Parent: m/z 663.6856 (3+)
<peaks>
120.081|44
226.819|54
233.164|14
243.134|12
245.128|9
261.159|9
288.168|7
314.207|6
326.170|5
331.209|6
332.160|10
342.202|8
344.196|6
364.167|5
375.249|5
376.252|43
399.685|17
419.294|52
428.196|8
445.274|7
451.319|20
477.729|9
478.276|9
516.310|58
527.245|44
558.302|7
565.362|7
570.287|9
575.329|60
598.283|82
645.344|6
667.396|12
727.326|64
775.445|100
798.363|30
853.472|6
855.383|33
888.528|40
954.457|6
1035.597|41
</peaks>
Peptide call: [+304.2071]-AC[+47.9847]AEAGVFLISPFVGR
ID confidence: fairly high
Not ruled out: n/a
Mods: a TMTpro tag on the N-terminus and trioxidation on C2; Chemical formula: C83[13C]7H142N20[15N]2O26S; Precursor error: -0.6 ppm; Explained intensity: 70%; Backbone bonds with an ion: 12 of 15; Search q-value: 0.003; Neutral mass: 1988.035 Da
Assignments: {"331.209": "y_3", "478.276": "y_4", "575.329": "y_5", "288.168": "y_5^2+", "775.445": "y_7", "888.528": "y_8", "1035.597": "y_9", "376.252": "b_1", "527.245": "b_2", "598.283": "b_3", "727.326": "b_4", "798.363": "b_5", "855.383": "b_6", "954.457": "b_7", "558.302": "y_5-NH3", "570.287": "a_3", "233.164": "int(FL-CO)", "245.128": "int(PF)", "261.159": "int(FL)", "314.207": "int(LIS)", "332.160": "int(SPF)", "344.196": "int(PFV)", "120.081": "immonium F"}

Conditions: Digestion enzyme: trypsin. Which instrument? Orbitrap Fusion Lumos.